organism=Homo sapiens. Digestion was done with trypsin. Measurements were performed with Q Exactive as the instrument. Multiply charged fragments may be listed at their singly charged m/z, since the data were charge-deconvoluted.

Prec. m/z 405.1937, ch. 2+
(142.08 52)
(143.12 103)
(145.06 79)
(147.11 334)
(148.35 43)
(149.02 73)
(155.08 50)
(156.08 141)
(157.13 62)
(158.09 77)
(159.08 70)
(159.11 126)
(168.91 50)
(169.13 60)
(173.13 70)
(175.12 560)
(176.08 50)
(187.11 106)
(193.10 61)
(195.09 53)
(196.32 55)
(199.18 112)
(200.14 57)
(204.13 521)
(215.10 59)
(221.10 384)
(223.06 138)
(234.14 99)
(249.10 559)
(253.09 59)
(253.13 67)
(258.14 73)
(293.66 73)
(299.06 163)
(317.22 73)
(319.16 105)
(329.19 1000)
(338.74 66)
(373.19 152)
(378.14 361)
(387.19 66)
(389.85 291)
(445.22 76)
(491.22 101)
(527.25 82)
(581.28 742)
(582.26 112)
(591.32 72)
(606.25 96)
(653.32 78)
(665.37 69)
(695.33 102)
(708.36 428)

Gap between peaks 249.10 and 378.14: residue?
The gap is 129.04, which matches glutamate (E), residue mass 129.04.

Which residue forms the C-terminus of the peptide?
K, lysine.

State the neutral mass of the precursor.
With 1.00728 as the proton mass, (m/z − 1.00728) × 2 = 808.373 Da.

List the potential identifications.
(pyro)-QHEIDGK
P(correct): 0.98
Could also be: none close

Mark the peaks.
249.10 -> b2+, 204.13 -> y2+, 221.10 -> a2+, 378.14 -> b3+, 147.11 -> y1+, 187.11 -> y2-NH3+, 319.16 -> y3+, 491.22 -> b4+, 606.25 -> b5+

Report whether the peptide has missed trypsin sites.
Count: 0.

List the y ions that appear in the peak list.
y1, y2 and y3.

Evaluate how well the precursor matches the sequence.
With a calculated m/z of 405.1930, the error comes to +1.6 ppm.

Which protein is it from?
Sex comb on midleg-like protein 2 (SCML2, Q9UQR0), residues 657 to 663.